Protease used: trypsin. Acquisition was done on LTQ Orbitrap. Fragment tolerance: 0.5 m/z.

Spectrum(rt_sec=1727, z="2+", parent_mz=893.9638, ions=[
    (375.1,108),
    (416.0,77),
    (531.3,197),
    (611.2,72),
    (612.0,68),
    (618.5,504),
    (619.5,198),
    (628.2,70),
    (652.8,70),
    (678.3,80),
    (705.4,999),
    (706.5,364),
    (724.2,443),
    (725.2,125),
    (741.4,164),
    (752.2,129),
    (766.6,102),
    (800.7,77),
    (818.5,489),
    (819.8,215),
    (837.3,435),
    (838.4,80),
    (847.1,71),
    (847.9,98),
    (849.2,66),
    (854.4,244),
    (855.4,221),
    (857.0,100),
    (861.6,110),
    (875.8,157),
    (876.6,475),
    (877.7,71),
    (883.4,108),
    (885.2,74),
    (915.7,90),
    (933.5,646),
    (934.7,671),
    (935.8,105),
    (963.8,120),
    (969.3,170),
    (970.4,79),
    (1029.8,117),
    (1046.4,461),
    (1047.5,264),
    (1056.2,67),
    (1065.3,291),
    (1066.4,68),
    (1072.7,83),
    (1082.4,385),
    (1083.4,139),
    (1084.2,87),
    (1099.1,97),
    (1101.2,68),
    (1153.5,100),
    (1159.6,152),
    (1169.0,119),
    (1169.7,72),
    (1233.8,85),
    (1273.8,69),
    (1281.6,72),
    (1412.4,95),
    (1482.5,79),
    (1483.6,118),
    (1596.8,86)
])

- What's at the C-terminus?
  Arginine, symbol R.

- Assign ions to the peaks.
  531.3 → y4
611.2 → b6-NH3
618.5 → y5
619.5 → y5 isotope
628.2 → b6
705.4 → y6
706.5 → y6 isotope
724.2 → b7-NH3
725.2 → b7-NH3 isotope
741.4 → b7
818.5 → y7
854.4 → b8
885.2 → precursor-H2O++
933.5 → y8
969.3 → b9
970.4 → b9 isotope
1046.4 → y9
1047.5 → y9 isotope
1082.4 → b10
1083.4 → b10 isotope
1159.6 → y10
1169.7 → b11
1273.8 → y11
1482.5 → b14-NH3

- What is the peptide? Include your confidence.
  #1 GIDLDNLLDLSSDQLR	0.99

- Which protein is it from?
  40S ribosomal protein S15 (LEL_04810, A0A168HMU9, Akanthomyces lecanii), residues 26 to 41.

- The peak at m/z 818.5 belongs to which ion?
  The ion at m/z 818.5 is y7, corresponding to the last 7 residues (LSSDQLR), charge 1+.

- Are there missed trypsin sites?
  Missed sites: 0.

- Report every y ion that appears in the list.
  y4, y5, y6, y7, y8, y9, y10 and y11.